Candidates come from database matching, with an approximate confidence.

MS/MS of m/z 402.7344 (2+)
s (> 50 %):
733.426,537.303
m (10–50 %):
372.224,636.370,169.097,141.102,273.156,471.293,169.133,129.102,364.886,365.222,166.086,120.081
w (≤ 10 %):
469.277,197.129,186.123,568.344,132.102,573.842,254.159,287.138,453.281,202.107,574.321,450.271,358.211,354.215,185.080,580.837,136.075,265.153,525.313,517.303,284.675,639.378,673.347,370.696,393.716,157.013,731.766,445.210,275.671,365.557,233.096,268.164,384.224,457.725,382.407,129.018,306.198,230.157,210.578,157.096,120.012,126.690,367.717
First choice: APVSGKVF
Assignment confidence: 0.99
PTMs: none
Chemical formula: C38H61N9O10
Theoretical neutral mass: 803.4541 Da
Precursor error: +0.1 ppm
Explained intensity: 68%
Bond coverage: 6 of 7
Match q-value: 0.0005
Protein: Golgin subfamily A member 7 (GOLGA7, Q7Z5G4)
Residues: 6-13
Organism: Homo sapiens
Measured neutral mass: 803.454 Da
Stretches of unproven order: G5-K6
Fragment matches:
mz,ion
120.081,Imm-F
141.102,a2
166.086,y1
169.097,b2
169.133,int. PV-CO
186.123,int. GK
197.129,int. PV
265.153,y2
268.164,b3
273.156,int. SGK
358.211,y7-H2O++
372.224,int. VSGK
450.271,y4
469.277,int. PVSGK
537.303,y5
568.344,int. PVSGKV
636.370,y6
639.378,b7
733.426,y7

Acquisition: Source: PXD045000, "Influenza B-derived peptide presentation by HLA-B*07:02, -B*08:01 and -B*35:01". The sample was taken from Homo sapiens. Conditions of this sample: strain: C1R.B*07:02; material: B-lymphoblastoid cells; genotype: transfected with HLA-B*07:02; treatment: uninfected; extract: HLA class I peptides immunopurified with W6/32 antibody; fraction: pool 3. Keep in mind that nobody digested this sample with a protease before measuring it. The instrument used was Q Exactive.